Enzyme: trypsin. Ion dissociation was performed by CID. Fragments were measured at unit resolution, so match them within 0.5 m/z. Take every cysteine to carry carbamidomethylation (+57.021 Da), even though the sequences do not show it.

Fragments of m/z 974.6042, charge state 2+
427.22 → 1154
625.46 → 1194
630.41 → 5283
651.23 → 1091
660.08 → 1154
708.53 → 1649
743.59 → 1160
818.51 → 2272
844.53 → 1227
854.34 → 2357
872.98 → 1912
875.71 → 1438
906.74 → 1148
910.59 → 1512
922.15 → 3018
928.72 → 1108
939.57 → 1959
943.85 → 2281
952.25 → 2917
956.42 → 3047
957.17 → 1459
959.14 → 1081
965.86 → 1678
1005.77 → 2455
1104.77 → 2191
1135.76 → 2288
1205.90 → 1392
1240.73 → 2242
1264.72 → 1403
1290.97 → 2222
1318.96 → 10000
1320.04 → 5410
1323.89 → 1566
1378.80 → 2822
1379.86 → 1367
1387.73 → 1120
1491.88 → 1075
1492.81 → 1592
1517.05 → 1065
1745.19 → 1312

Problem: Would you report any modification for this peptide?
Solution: Nope.

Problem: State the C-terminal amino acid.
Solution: K (lysine).

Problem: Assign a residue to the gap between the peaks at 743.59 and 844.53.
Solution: The gap comes to 100.94. The residue that fits is threonine (T), residue mass 101.05.

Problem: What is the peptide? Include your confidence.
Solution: IKGVARPALVVTLPTIDGK (confidence 0.99)

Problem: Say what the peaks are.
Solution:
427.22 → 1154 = none
625.46 → 1194 = b6
630.41 → 5283 = y6
651.23 → 1091 = none
660.08 → 1154 = b13^2
708.53 → 1649 = b14^2
743.59 → 1160 = y7
818.51 → 2272 = none
844.53 → 1227 = y8
854.34 → 2357 = y17^2
872.98 → 1912 = none
875.71 → 1438 = none
906.74 → 1148 = b9
910.59 → 1512 = none
922.15 → 3018 = none
928.72 → 1108 = none
939.57 → 1959 = none
943.85 → 2281 = none
952.25 → 2917 = none
956.42 → 3047 = none
957.17 → 1459 = none
959.14 → 1081 = none
965.86 → 1678 = prec-18^2
1005.77 → 2455 = b10
1104.77 → 2191 = b11
1135.76 → 2288 = none
1205.90 → 1392 = b12
1240.73 → 2242 = none
1264.72 → 1403 = none
1290.97 → 2222 = a13
1318.96 → 10000 = b13
1320.04 → 5410 = b13+i
1323.89 → 1566 = y13
1378.80 → 2822 = none
1379.86 → 1367 = none
1387.73 → 1120 = none
1491.88 → 1075 = none
1492.81 → 1592 = none
1517.05 → 1065 = b15
1745.19 → 1312 = b17